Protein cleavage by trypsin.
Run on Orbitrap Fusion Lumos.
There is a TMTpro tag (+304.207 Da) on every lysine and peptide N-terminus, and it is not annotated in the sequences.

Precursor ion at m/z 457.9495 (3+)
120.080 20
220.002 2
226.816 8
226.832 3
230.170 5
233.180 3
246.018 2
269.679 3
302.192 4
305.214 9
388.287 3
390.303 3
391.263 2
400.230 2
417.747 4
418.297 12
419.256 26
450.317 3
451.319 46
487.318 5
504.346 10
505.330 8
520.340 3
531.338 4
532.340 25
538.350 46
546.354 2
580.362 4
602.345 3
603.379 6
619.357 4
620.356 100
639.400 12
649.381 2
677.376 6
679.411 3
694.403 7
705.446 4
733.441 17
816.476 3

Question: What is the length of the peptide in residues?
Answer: Its length is 7 residues.

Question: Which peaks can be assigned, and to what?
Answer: b3 = 620.356, y2 = 538.350, y1 = 451.319, b4 = 733.441, y3 = 639.400, b1 = 418.297, intact tag = 305.214, b2 = 505.330, b2-H2O = 487.318, a4 = 705.446, b3-H2O = 602.345, b5-H2O = 816.476, y2-H2O = 520.340, a1 = 390.303, y2 2+ = 269.679

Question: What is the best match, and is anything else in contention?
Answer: LSDLTSK
P(correct): 99%

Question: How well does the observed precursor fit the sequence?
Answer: m/z calculated: 457.9495. Resulting error: 0.0 ppm.

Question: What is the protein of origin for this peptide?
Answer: Transcriptional regulator (Bd1163, Q6MNS4), residues 128 to 134.

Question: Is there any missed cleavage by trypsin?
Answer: None.

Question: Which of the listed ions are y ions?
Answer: y1, y2 and y3.